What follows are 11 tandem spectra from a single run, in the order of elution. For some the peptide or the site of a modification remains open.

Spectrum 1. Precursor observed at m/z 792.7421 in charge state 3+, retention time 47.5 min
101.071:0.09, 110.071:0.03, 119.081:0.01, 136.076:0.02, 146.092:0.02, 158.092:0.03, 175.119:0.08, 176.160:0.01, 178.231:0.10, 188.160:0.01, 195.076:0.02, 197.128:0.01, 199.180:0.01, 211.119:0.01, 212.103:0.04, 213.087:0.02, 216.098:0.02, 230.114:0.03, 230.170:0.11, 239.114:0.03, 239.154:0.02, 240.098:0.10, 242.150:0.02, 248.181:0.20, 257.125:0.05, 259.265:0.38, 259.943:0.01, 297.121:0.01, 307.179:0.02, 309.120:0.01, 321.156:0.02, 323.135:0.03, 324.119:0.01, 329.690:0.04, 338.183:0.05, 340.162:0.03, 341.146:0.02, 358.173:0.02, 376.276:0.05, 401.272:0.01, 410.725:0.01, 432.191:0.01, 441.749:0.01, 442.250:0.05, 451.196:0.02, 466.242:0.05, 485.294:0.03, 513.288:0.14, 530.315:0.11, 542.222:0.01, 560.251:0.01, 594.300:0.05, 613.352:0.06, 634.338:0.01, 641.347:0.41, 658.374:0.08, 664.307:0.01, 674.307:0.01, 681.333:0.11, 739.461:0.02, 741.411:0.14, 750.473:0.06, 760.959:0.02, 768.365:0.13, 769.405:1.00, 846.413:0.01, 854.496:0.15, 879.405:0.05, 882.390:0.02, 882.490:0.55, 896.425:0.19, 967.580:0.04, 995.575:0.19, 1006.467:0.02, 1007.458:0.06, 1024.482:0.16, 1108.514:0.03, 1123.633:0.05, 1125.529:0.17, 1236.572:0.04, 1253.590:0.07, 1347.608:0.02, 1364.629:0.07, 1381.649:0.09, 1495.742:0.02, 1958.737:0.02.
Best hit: no peptide assigned
Observed mass: 2375.204 Da

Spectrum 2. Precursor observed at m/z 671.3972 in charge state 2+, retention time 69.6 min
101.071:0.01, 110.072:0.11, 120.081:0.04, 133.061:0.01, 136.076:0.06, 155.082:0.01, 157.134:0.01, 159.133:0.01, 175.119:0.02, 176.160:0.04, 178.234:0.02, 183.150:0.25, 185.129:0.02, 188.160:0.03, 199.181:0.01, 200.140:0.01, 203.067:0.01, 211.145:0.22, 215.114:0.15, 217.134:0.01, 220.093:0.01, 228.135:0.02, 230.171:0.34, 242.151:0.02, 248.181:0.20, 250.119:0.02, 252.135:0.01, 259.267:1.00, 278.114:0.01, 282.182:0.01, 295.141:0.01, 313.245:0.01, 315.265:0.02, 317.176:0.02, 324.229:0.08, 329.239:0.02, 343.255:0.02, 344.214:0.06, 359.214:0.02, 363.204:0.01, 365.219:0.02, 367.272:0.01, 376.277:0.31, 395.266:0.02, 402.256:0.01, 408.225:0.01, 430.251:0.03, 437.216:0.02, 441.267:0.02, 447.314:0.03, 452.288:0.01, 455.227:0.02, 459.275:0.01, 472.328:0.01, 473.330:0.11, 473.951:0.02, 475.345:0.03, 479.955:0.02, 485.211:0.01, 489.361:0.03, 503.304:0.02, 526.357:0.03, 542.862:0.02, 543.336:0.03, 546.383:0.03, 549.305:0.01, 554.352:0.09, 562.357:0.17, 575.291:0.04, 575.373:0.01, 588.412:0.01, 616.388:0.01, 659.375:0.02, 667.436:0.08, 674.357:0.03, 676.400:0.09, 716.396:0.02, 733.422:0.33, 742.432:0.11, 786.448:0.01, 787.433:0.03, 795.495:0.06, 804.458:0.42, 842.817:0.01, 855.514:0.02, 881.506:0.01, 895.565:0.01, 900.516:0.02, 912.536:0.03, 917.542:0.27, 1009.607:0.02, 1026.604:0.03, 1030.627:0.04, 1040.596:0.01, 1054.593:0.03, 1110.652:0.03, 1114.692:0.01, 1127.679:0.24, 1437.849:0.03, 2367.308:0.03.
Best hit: [+229.1629]-NPLLQVNISN as its M+1 isotope
ID confidence: 75%
Runners-up: other (confidence 25%)
Observed mass: 1340.780 Da (M+1 peak)
Marked peaks: 133.061: y1, 220.093: y2, 787.433: y7, 900.516: y8, 344.214: b1, 441.267: b2, 554.352: b3, 667.436: b4, 795.495: b5, 203.067: y2-NH3, 526.357: a3, 101.071: immonium Q, 230.171: whole tag

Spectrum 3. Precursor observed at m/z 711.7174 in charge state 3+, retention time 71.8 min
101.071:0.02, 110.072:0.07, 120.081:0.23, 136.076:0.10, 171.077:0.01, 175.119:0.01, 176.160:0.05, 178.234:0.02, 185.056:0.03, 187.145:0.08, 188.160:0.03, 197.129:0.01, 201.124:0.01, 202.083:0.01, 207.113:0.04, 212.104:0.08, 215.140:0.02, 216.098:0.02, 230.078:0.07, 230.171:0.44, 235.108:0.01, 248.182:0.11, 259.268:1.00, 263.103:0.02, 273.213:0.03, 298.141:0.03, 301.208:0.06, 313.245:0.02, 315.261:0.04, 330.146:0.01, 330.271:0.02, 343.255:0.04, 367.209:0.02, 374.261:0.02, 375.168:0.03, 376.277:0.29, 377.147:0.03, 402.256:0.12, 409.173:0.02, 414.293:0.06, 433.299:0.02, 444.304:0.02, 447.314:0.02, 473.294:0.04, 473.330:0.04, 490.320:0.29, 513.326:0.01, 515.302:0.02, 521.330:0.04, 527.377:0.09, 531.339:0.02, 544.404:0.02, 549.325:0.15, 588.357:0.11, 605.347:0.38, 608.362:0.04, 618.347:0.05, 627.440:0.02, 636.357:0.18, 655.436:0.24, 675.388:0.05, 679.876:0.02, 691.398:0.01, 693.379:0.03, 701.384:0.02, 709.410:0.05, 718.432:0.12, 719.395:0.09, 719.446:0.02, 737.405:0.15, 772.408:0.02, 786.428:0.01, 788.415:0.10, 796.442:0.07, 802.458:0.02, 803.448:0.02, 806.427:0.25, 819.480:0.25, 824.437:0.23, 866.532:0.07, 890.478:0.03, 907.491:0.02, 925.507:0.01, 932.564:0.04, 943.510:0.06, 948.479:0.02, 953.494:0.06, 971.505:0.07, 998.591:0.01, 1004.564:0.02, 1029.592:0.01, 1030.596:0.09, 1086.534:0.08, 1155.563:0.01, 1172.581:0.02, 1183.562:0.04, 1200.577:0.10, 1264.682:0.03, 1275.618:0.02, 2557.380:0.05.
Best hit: [+229.1629]-ATFSTSFN[+0.9840]NITIDNK[+229.1629] as its M+1 isotope
ID confidence: 85%
Runners-up: other (confidence 15%)
Chemical formula: C89[13C]8H152N20[15N]2O31; Bonds covered: 14 of 14; Observed mass: 2132.130 Da (M+1 peak); Order not fixed by the main ion series: none
Marked peaks: 376.277: y1, 490.320: y2, 605.347: y3, 718.432: y4, 819.480: y5, 932.564: y6, 301.208: b1, 402.256: b2, 549.325: b3, 636.357: b4, 737.405: b5, 824.437: b6, 971.505: b7, 1086.534: b8, 1200.577: b9, 473.294: y2-NH3, 802.458: y5-NH3, 618.347: b4-H2O, 719.395: b5-H2O, 806.427: b6-H2O, 953.494: b7-H2O, 273.213: a1, 374.261: a2, 521.330: a3, 608.362: a4, 709.410: a5, 796.442: a6, 943.510: a7, 1172.581: a9, 187.145: internal IT-CO, 197.129: internal IT-H2O, 202.083: internal N[+0.9840]N-CO, 207.113: internal FS-CO, 215.140: internal IT, 230.078: internal N[+0.9840]N, 235.108: internal FS, 263.103: internal FN[+0.9840], 377.147: internal FN[+0.9840]N, 120.081: immonium F, 230.171: whole tag

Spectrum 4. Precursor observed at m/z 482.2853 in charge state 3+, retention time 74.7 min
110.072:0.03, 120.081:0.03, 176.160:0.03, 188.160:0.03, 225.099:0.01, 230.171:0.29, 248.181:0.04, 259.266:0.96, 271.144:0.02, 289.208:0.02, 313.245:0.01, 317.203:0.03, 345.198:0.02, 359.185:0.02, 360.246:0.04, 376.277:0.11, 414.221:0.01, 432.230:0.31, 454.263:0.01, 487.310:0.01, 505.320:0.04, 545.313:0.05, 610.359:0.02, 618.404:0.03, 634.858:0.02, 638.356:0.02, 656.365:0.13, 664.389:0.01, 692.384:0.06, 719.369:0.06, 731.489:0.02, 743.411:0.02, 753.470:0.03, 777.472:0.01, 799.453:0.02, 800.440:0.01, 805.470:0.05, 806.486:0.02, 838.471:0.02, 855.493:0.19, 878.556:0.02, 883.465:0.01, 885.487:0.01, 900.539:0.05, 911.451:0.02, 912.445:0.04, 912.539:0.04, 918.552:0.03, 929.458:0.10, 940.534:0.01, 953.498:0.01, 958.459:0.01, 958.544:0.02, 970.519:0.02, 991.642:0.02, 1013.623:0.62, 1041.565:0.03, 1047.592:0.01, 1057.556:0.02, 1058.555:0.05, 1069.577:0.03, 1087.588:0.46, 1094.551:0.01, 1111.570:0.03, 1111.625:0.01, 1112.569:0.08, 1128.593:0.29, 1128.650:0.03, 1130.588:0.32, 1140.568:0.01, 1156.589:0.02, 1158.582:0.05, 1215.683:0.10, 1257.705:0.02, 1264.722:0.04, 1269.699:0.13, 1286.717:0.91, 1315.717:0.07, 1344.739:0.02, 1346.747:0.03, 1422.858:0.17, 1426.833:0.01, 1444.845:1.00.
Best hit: [+229.1629]-SDIFLIEK[+229.1629] and a sodium ion in place of a proton (+21.982 Da), position not fixed by the fragments
ID confidence: 90%
Organism: Bacillus subtilis; Observed mass: 1443.834 Da
Marked peaks: 376.277: y1, 753.470: y4, 900.539: y5, 1013.623: y6, 1128.650: y7, 317.203: b1, 432.230: b2, 545.313: b3, 692.384: b4, 805.470: b5, 918.552: b6, 1069.577: b7, 1111.625: y7-NH3, 414.221: b2-H2O, 289.208: a1, 664.389: a4, 777.472: a5, 1444.845: prec, 120.081: immonium F, 230.171: whole tag

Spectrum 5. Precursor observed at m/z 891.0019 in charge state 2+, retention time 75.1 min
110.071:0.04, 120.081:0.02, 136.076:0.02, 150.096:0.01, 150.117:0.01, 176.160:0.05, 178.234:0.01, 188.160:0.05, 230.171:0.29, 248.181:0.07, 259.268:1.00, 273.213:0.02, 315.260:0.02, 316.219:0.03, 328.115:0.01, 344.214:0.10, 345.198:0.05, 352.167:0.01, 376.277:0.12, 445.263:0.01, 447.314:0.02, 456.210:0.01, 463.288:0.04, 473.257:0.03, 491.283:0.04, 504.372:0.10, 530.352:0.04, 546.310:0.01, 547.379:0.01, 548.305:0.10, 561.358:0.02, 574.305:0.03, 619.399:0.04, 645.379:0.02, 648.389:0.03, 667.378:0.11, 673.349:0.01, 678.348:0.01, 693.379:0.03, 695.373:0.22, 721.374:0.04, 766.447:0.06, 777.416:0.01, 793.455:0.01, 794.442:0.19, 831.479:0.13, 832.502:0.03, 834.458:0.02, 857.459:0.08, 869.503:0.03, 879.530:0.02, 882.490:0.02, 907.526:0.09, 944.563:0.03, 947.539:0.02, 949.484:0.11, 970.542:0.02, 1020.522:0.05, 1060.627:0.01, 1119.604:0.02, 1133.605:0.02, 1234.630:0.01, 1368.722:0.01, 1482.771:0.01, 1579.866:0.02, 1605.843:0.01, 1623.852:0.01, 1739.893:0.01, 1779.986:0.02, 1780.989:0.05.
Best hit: [+229.1629]-N[+0.9840]QTFLDAISNAK[+229.1629]
ID confidence: 80%
Runners-up: [+229.1629]-NQ[+0.9840]TFLDAISNAK[+229.1629] (confidence 20%)
The fragments leave the site open.
Organism: Bacillus subtilis; Observed mass: 1779.989 Da
Marked peaks (first sequence): 376.277: y1, 447.314: y2, 561.358: y3, 648.389: y4, 947.539: y7, 1060.627: y8, 345.198: b1, 473.257: b2, 574.305: b3, 721.374: b4, 834.458: b5, 949.484: b6, 1020.522: b7, 1133.605: b8, 445.263: a2, 546.310: a3, 693.379: a4, 882.490: prec-NH3^2, 1780.989: prec, 120.081: immonium F, 230.171: whole tag

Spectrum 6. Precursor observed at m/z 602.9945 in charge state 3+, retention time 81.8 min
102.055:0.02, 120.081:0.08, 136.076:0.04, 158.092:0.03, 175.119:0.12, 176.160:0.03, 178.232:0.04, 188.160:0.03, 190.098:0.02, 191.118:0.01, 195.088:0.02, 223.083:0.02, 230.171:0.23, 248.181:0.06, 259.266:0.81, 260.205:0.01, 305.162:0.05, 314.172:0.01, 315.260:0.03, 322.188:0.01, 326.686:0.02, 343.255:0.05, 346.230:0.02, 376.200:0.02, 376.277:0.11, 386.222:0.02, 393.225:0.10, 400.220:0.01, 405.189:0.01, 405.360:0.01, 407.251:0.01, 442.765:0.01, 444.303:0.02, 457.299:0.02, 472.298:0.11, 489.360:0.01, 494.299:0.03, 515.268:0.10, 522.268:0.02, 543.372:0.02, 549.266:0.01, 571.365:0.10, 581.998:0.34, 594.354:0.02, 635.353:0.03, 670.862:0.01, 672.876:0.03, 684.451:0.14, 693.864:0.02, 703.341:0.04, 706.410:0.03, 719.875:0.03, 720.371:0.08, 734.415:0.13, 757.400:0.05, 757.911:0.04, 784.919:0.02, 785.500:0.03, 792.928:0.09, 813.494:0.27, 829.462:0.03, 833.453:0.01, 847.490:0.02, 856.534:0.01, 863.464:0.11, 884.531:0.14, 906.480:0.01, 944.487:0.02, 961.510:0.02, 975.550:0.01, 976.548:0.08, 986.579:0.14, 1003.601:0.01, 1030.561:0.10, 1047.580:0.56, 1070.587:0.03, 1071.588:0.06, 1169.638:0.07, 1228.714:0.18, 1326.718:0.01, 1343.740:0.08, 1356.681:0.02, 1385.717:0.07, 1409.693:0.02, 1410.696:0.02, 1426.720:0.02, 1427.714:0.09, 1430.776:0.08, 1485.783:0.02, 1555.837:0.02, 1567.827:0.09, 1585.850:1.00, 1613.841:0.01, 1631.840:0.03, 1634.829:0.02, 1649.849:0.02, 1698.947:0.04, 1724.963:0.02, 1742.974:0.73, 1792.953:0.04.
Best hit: no confident match
Observed mass: 1805.962 Da

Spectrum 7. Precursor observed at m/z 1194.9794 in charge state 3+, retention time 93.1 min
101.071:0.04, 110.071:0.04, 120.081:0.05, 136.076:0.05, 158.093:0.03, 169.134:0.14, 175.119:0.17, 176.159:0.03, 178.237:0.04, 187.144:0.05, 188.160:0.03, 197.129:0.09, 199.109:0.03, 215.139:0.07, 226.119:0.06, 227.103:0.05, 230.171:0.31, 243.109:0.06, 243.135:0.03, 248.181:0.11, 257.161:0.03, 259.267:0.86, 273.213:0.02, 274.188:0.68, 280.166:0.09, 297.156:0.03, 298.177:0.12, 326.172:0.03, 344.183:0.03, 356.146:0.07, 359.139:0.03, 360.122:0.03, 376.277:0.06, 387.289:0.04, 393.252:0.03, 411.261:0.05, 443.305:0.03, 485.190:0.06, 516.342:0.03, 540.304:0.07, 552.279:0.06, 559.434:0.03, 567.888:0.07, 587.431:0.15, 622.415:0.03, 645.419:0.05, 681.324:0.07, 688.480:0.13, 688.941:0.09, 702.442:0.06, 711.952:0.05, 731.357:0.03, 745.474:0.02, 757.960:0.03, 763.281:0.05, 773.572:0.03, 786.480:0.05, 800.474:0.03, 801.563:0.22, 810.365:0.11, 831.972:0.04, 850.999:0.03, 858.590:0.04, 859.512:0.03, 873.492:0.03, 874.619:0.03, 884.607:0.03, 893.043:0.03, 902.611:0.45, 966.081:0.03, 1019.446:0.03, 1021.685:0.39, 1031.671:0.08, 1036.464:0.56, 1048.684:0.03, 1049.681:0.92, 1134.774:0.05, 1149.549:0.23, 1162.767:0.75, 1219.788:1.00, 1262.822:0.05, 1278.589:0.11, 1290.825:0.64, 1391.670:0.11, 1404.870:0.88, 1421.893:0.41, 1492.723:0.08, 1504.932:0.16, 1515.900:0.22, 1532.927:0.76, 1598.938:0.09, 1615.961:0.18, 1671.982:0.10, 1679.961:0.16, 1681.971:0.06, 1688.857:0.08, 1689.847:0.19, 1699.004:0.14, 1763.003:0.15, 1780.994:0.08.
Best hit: [+229.1629]-K[+229.1629]TITFIGANQM[+15.9949]TLPVTLELPEEEYDVR as its M+1 isotope
ID confidence: 99%
Chemical formula: C155[13C]8H263N35[15N]2O50S; Bonds covered: 22 of 26; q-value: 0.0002; Organism: Bacillus subtilis; Observed mass: 3581.916 Da (M+1 peak); Order not fixed by the main ion series: T12-L13, P14-V15, P20-E21, Y24-D25
Marked peaks: 175.119: y1, 274.188: y2, 552.279: y4, 681.324: y5, 810.365: y6, 1036.464: y8, 1149.549: y9, 1278.589: y10, 1391.670: y11, 1492.723: y12, 1688.857: y14, 587.431: b1, 688.480: b2, 801.563: b3, 902.611: b4, 1049.681: b5, 1162.767: b6, 1219.788: b7, 1290.825: b8, 1404.870: b9, 1532.927: b10, 1679.961: b11, 158.093: y1-NH3, 257.161: y2-NH3, 884.607: b4-H2O, 1031.671: b5-H2O, 516.342: b5-H2O^2, 1515.900: b10-NH3, 757.960: b10-H2O^2, 1615.961: b11-CH4SO, 831.972: b11-NH3^2, 1763.003: b12-H2O, 559.434: a1, 773.572: a3, 874.619: a4, 1021.685: a5, 1134.774: a6, 1262.822: a8, 1504.932: a10, 169.134: internal PV-CO, 187.144: internal TI-CO, 197.129: internal PV, 199.109: internal PE-CO, 215.139: internal TI, 227.103: internal PE, 243.109: internal NQ, 243.135: internal LE, 280.166: internal PVT-H2O, 298.177: internal PVT, 326.172: internal TLE-H2O, 344.183: internal TLE, 356.146: internal PEE, 411.261: internal TLPV, 485.190: internal PEEE, 540.304: internal PVTLE, 763.281: internal PEEEYD, 101.071: immonium Q, 120.081: immonium F, 136.076: immonium Y, 230.171: whole tag, 1689.847: y14 iso1

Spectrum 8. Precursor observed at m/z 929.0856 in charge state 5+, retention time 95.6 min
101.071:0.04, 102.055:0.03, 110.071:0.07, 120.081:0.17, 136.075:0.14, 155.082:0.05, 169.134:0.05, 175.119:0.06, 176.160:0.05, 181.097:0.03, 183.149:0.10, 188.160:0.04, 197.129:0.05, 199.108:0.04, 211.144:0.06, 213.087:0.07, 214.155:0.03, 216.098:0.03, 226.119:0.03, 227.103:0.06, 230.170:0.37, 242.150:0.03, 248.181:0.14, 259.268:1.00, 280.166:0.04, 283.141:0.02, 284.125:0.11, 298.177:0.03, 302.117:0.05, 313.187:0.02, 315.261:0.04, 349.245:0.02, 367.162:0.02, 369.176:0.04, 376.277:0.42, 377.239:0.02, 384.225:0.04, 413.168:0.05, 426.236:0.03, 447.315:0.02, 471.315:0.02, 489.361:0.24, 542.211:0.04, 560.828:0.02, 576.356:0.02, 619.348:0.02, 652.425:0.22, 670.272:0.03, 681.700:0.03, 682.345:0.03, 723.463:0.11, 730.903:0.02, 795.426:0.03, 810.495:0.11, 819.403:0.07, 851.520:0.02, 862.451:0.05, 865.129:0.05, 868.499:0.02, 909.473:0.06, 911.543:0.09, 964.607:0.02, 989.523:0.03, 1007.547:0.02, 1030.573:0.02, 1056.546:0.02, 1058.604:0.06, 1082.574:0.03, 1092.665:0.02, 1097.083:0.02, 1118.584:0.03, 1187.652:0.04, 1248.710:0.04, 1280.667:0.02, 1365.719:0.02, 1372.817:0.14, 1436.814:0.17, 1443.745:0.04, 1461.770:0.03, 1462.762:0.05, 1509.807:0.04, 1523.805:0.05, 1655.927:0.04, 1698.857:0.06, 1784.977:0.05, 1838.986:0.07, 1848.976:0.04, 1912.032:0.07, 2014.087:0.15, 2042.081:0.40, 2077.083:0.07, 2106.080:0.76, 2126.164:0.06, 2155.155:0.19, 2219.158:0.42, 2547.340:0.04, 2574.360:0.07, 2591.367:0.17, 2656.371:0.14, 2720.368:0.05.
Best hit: [+229.1629]-FGTM[+15.9949]HLFK[+229.1629]PGEEAGELPLSQLGPEPDAEEFTSAYLK[+229.1629] as its M+2 isotope
ID confidence: 90%
Chemical formula: C203[13C]12H327N44[15N]3O64S; Bonds covered: 15 of 35; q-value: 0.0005; Organism: Bacillus subtilis; Observed mass: 4640.392 Da (M+2 peak); Order not fixed by the main ion series: G2-M4, L6-K8, P9-E12, A13-E15, P17-E28
Marked peaks: 376.277: y1, 489.361: y2, 652.425: y3, 723.463: y4, 810.495: y5, 911.543: y6, 1058.604: y7, 1187.652: y8, 377.239: b1, 682.345: b4, 819.403: b5, 1436.814: b8, 1848.976: b12, 2106.080: b15, 2219.158: b16, 1372.817: b8-CH4SO, 1655.927: b11-CH4SO, 1784.977: b12-CH4SO, 2042.081: b15-CH4SO, 2155.155: b16-CH4SO, 349.245: a1, 280.166: internal PLS-H2O, 284.125: internal PGE, 298.177: internal PLS, 413.168: internal PGEE, 426.236: internal PLSQ, 542.211: internal PDAEE, 101.071: immonium Q, 102.055: immonium E, 110.071: immonium H, 120.081: immonium F, 136.075: immonium Y, 230.170: whole tag

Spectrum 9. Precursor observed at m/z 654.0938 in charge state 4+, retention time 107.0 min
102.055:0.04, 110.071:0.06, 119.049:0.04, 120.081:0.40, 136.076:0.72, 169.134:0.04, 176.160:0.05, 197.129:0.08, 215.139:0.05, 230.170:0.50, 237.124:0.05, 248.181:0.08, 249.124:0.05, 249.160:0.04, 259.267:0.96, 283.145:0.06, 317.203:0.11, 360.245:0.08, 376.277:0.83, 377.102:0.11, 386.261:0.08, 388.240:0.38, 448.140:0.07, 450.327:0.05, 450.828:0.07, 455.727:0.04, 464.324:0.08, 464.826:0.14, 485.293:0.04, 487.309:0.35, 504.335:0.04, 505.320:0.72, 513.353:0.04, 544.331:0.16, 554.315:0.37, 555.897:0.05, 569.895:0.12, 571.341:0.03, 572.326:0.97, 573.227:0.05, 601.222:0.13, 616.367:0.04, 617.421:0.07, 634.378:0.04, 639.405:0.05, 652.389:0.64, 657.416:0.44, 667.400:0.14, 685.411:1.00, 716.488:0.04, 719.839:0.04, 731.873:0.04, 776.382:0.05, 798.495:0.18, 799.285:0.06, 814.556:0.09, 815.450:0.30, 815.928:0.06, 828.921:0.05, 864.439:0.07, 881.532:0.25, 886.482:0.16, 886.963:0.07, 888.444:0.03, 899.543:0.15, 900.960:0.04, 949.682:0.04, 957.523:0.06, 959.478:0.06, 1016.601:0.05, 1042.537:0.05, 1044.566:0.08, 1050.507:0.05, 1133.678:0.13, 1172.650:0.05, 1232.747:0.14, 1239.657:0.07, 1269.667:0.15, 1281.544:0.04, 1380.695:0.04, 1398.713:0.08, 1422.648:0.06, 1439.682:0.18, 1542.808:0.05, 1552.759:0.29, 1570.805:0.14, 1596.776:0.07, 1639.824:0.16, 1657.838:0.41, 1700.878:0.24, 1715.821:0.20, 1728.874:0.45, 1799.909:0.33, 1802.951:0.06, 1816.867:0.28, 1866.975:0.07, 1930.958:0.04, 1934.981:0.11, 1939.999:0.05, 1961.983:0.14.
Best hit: [+229.1629]-SAPSILTYLNEESAAYFEK[+229.1629], carrying a sodium ion in place of a proton (+21.982 Da) at an undetermined site
ID confidence: 90%
Organism: Bacillus subtilis; Observed mass: 2612.346 Da
Marked peaks: 376.277: y1, 505.320: y2, 652.389: y3, 815.450: y4, 886.482: y5, 957.523: y6, 1044.566: y7, 719.839: y10^2, 776.382: y11^2, 317.203: b1, 388.240: b2, 485.293: b3, 572.326: b4, 685.411: b5, 798.495: b6, 899.543: b7, 1961.983: b16, 487.309: y2-H2O, 634.378: y3-H2O, 554.315: b4-H2O, 667.400: b5-H2O, 881.532: b7-H2O, 360.245: a2, 544.331: a4, 657.416: a5, 197.129: internal LT-H2O, 215.139: internal LT, 102.055: immonium E, 120.081: immonium F, 136.076: immonium Y, 230.170: whole tag

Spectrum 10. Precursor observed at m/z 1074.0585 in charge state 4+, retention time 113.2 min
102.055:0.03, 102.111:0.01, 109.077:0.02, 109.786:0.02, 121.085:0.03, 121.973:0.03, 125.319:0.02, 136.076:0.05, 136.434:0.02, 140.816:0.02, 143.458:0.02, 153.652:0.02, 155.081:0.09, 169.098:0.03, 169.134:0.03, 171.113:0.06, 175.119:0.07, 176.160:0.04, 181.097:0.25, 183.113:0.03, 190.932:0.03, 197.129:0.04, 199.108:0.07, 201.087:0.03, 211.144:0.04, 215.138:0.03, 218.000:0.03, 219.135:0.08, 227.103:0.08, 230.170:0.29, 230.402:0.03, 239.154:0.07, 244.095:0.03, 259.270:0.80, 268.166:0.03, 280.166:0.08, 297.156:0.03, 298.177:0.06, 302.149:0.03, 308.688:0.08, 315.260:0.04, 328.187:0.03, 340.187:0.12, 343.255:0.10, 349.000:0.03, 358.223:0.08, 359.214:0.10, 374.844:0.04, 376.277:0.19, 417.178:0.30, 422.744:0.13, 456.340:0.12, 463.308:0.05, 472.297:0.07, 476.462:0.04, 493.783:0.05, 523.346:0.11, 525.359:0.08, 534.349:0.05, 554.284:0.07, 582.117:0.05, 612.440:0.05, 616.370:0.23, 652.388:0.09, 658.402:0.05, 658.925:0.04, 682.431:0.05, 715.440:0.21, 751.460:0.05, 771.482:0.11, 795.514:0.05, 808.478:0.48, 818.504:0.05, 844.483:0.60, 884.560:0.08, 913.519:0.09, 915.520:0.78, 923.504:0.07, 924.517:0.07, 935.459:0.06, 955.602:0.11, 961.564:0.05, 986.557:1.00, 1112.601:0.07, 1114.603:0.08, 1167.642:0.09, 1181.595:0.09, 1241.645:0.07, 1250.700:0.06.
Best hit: [+229.1629]-IIC[+57.0215]VEAAPTVLPGFDPELVDYAVHYLEEN[+0.9840]GVEFK[+229.1629]
ID confidence: 90%
Chemical formula: C193[13C]8H304N40[15N]2O59S; Bonds covered: 14 of 33; Organism: Bacillus subtilis; Observed mass: 4292.205 Da; Order not fixed by the main ion series: P8-L26
Marked peaks: 376.277: y1, 523.346: y2, 652.388: y3, 751.460: y4, 808.478: y5, 923.504: y6, 1181.595: y8, 343.255: b1, 456.340: b2, 616.370: b3, 715.440: b4, 844.483: b5, 915.520: b6, 986.557: b7, 315.260: a1, 155.081: internal PG, 169.098: internal AP, 171.113: internal AV, 181.097: internal PT-H2O, 199.108: internal PT, 201.087: internal EA, 211.144: internal LP, 227.103: internal PE, 268.166: internal LPG, 280.166: internal PTV-H2O, 298.177: internal PTV, 302.149: internal PGF, 328.187: internal LVD, 340.187: internal PEL, 417.178: internal PGFD, 554.284: internal PELVD, 102.055: immonium E, 136.076: immonium Y, 230.170: whole tag

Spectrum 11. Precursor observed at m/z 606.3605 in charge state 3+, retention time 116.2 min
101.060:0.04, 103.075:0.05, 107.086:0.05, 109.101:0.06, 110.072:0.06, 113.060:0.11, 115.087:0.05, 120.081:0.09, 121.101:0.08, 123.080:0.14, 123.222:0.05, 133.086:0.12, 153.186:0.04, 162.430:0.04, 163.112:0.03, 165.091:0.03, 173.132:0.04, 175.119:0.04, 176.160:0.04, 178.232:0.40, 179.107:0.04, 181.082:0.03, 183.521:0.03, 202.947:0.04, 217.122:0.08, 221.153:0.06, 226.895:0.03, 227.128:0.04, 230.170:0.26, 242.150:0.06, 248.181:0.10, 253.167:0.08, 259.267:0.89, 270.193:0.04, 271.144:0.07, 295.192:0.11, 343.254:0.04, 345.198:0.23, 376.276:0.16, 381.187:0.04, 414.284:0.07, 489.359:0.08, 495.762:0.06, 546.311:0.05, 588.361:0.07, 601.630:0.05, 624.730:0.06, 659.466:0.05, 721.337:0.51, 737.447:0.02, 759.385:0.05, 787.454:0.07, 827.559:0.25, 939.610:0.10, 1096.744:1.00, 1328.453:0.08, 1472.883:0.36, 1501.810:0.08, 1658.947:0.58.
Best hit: [+229.1629]-N[+0.9840]NFDLRPAGIIK[+229.1629]
ID confidence: 95%
Chemical formula: C77[13C]8H139N19[15N]2O22; Bonds covered: 6 of 11; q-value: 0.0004; Organism: Bacillus subtilis; Observed mass: 1816.060 Da; Order not fixed by the main ion series: N2-D4, L5-R6, P7-A8, G9-I10
Marked peaks: 376.276: y1, 489.359: y2, 659.466: y4, 827.559: y6, 414.284: y6^2, 1096.744: y8, 1472.883: y11, 345.198: b1, 721.337: b4, 495.762: b6^2, 242.150: internal AGI, 120.081: immonium F, 230.170: whole tag

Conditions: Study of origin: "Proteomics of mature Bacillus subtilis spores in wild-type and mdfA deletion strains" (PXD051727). Species of origin: Bacillus subtilis PY79. The sample: strain: PY79; material: mature spores; extract: high pH reversed-phase peptide fraction; fraction: 5. Protease used: trypsin. Tandem mass spectra were obtained on Orbitrap Fusion.